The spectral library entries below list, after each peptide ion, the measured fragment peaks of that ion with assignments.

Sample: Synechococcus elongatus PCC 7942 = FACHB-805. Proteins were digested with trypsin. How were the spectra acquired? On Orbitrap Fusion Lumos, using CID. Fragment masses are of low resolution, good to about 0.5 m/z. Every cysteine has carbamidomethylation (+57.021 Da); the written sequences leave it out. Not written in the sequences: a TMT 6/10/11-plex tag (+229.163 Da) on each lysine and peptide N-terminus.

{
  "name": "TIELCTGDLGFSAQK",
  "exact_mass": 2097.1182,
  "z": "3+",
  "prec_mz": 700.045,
  "moz": [376.3, 377.4, 405.3, 434.0, 444.2, 473.0, 487.4, 492.4, 493.5, 504.4, 505.4, 506.4, 551.4, 558.4, 560.5, 573.4, 574.4, 575.4, 576.4, 608.1, 616.8, 617.5, 629.4, 630.5, 636.4, 644.6, 645.6, 646.4, 661.8, 662.5, 663.5, 686.5, 688.4, 689.2, 690.7, 719.1, 720.0, 753.6, 754.5, 762.6, 763.5, 769.4, 780.2, 789.1, 790.0, 790.6, 798.2, 809.5, 810.5, 846.6, 847.4, 848.5, 853.2, 862.3, 866.5, 867.4, 906.5, 947.6, 1119.5, 1120.6, 1232.6, 1233.6, 1289.7, 1290.7],
  "h": [40, 9, 6, 7, 12, 5, 9, 15, 8, 100, 25, 4, 8, 5, 11, 10, 6, 60, 14, 7, 27, 15, 4, 10, 7, 9, 96, 16, 6, 56, 15, 15, 21, 6, 7, 72, 20, 32, 10, 35, 13, 5, 6, 78, 14, 6, 5, 16, 5, 19, 7, 8, 6, 6, 27, 13, 11, 6, 17, 11, 14, 6, 11, 7],
  "label": ["y1", "y1 M+1", "y5²⁺", "y6²⁺", "b2", "", "y2-NH3", "", "", "y2", "y2 M+1", "", "b8-H2O²⁺", "y3-NH3", "b8²⁺", "b3", "", "y3", "", "b9-H2O²⁺", "b9²⁺", "", "", "", "b10-H2O²⁺", "", "b10²⁺", "", "", "y4", "y4 M+1", "b4", "", "", "", "b11²⁺", "", "b12-H2O²⁺", "", "b12²⁺", "", "", "", "b13-H2O²⁺", "", "", "b13²⁺", "y5", "y5 M+1", "b5", "b5 M+1", "y6-H2O", "", "", "y6", "y6 M+1", "", "b6", "b8", "b8 M+1", "b9", "b9 M+1", "b10", "b10 M+1"]
}
P(correct): 99%

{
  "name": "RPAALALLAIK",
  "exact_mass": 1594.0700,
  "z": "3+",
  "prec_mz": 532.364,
  "moz": [175.1, 230.2, 316.7, 345.2, 349.3, 359.3, 373.4, 374.3, 375.3, 376.3, 377.3, 378.3, 390.3, 430.4, 433.3, 434.4, 444.4, 447.3, 458.3, 461.7, 482.3, 487.4, 489.4, 490.4, 491.4, 494.6, 499.4, 500.3, 503.5, 504.4, 513.4, 514.5, 517.7, 518.4, 522.7, 523.3, 554.0, 560.5, 563.3, 572.4, 604.5, 610.3, 673.5, 676.3, 685.5, 686.6, 704.5, 716.6, 717.6, 719.5, 741.8, 773.5, 774.6, 775.5, 832.6, 833.5, 887.6, 888.5, 903.5, 904.6, 905.5, 906.6, 907.6, 908.6],
  "h": [7, 16, 7, 11, 6, 6, 5, 13, 14, 68, 100, 10, 7, 8, 8, 11, 10, 8, 10, 12, 5, 6, 13, 9, 7, 5, 19, 8, 22, 5, 32, 16, 14, 24, 61, 22, 25, 9, 21, 8, 8, 6, 6, 7, 20, 9, 6, 7, 9, 5, 5, 13, 6, 13, 12, 7, 19, 9, 23, 35, 32, 20, 16, 6],
  "label": ["", "", "", "", "", "y1-NH3", "", "", "", "y1", "", "", "", "", "", "", "", "", "", "b7²⁺", "", "", "y2", "", "", "", "", "", "", "", "", "", "", "b8²⁺", "", "", "b9²⁺", "y3", "", "", "", "", "y4", "", "", "", "", "", "", "", "", "", "", "", "", "", "", "", "", "b7-H2O", "", "", "", ""]
}
P(correct): 98%

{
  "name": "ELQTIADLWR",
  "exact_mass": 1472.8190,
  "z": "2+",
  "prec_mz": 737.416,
  "moz": [230.1, 300.2, 331.2, 344.1, 359.2, 360.2, 361.2, 439.2, 444.3, 457.3, 472.3, 473.3, 474.3, 475.2, 476.3, 572.4, 589.3, 600.3, 601.4, 618.5, 660.3, 661.4, 683.4, 701.4, 702.4, 715.4, 716.2, 719.4, 727.6, 728.6, 729.4, 773.4, 774.5, 786.5, 787.4, 796.6, 814.5, 815.5, 862.4, 874.5, 875.5, 885.5, 886.6, 917.3, 982.6, 985.5, 994.4, 999.5, 1000.6, 1001.5, 1002.5, 1003.5, 1113.6, 1114.6, 1115.6, 1116.6, 1117.6, 1244.6, 1299.7, 1300.8, 1316.6, 1317.6, 1318.6, 1319.6],
  "h": [4, 3, 4, 7, 20, 4, 4, 3, 3, 3, 13, 3, 97, 28, 3, 5, 4, 17, 4, 3, 6, 5, 5, 15, 4, 5, 7, 5, 3, 19, 8, 5, 3, 3, 4, 7, 13, 5, 3, 14, 5, 8, 5, 3, 3, 6, 3, 5, 100, 43, 21, 6, 15, 8, 17, 10, 4, 3, 6, 3, 11, 20, 15, 7],
  "label": ["", "", "a1", "y2-NH3", "b1", "b1 M+1", "y2", "", "a2", "y3-NH3", "b2", "b2 M+1", "y3", "y3 M+1", "", "", "y4", "b3", "b3 M+1", "", "y5", "", "b4-H2O", "b4", "b4 M+1", "", "", "", "", "prec-H2O²⁺", "prec-NH3²⁺", "y6", "y6 M+1", "a5", "", "b5-H2O", "b5", "b5 M+1", "", "y7", "y7 M+1", "b6", "b6 M+1", "", "b7-H2O", "y8-NH3", "", "", "b7", "b7 M+1", "y8", "y8 M+1", "b8", "b8 M+1", "y9", "y9 M+1", "", "", "b9", "b9 M+1", "", "", "", ""]
}
P(correct): 99%

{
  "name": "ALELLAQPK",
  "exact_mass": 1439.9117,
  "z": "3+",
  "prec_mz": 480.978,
  "moz": [200.0, 209.1, 237.1, 237.8, 292.4, 293.3, 301.2, 313.2, 328.4, 336.7, 343.5, 361.3, 376.3, 385.3, 386.3, 393.4, 420.8, 421.9, 426.4, 427.5, 428.4, 429.5, 431.5, 435.4, 436.4, 444.5, 445.4, 447.4, 451.1, 452.3, 453.2, 459.6, 462.4, 463.3, 465.4, 466.6, 467.7, 471.7, 472.4, 473.4, 474.4, 475.4, 533.6, 543.4, 584.4, 601.4, 602.4, 655.5, 656.4, 657.5, 751.6, 754.5, 768.6, 769.6, 770.5, 804.6, 840.5, 841.7, 968.6, 969.7],
  "h": [8, 1, 11, 3, 10, 1, 7, 3, 7, 4, 1, 2, 8, 42, 1, 4, 85, 3, 1, 1, 3, 2, 2, 1, 1, 1, 7, 1, 2, 3, 2, 2, 5, 5, 3, 2, 1, 5, 11, 100, 21, 3, 2, 1, 2, 8, 3, 3, 16, 3, 2, 1, 2, 32, 9, 2, 8, 3, 5, 3],
  "label": ["", "", "y2²⁺", "", "y3-H2O²⁺", "", "b1", "", "", "y4²⁺", "", "", "y1", "b5²⁺", "", "y5²⁺", "b6²⁺", "", "", "", "", "", "", "", "", "", "", "", "", "", "", "", "", "", "", "", "", "", "", "y2", "y2 M+1", "", "", "", "y3-NH3", "y3", "y3 M+1", "", "b4", "b4 M+1", "", "", "", "b5", "b5 M+1", "", "b6", "b6 M+1", "b7", "b7 M+1"]
}
P(correct): 99%

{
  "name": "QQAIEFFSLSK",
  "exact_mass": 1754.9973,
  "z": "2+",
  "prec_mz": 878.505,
  "moz": [330.3, 358.2, 375.3, 376.4, 458.3, 463.3, 486.3, 487.3, 529.3, 557.3, 558.3, 576.4, 642.4, 663.4, 664.4, 670.4, 671.4, 676.5, 762.4, 771.5, 776.5, 789.5, 799.4, 800.5, 807.5, 810.5, 811.5, 813.5, 814.4, 845.8, 855.8, 859.6, 860.5, 869.3, 870.1, 946.5, 947.6, 957.5, 958.5, 1066.7, 1068.6, 1086.6, 1087.6, 1093.6, 1094.6, 1180.6, 1181.8, 1199.6, 1200.7, 1270.7, 1271.8, 1275.7, 1276.7, 1380.8, 1381.8, 1398.7, 1399.8, 1526.8, 1597.8, 1598.8, 1599.8, 1600.8, 1601.8, 1602.8],
  "h": [9, 34, 10, 37, 15, 44, 45, 9, 18, 72, 16, 29, 13, 67, 14, 86, 13, 14, 15, 13, 9, 10, 100, 34, 12, 56, 23, 57, 28, 10, 10, 9, 16, 38, 58, 52, 17, 94, 32, 9, 9, 86, 34, 40, 22, 24, 10, 57, 23, 44, 21, 23, 16, 19, 24, 39, 23, 10, 11, 52, 42, 40, 34, 17],
  "label": ["a1", "b1", "", "y1", "a2", "y2", "b2", "b2 M+1", "a3", "b3", "", "y3", "a4", "y4", "y4 M+1", "b4", "b4 M+1", "", "", "a5", "", "", "b5", "b5 M+1", "", "y5", "y5 M+1", "", "", "", "", "", "", "prec-H2O²⁺", "", "b6", "b6 M+1", "y6", "y6 M+1", "", "y7-H2O", "y7", "y7 M+1", "b7", "b7 M+1", "b8", "", "y8", "y8 M+1", "y9", "y9 M+1", "b9-H2O", "b9-H2O M+1", "b10", "y10-NH3", "y10", "y10 M+1", "", "", "", "", "", "", ""]
}
P(correct): 99%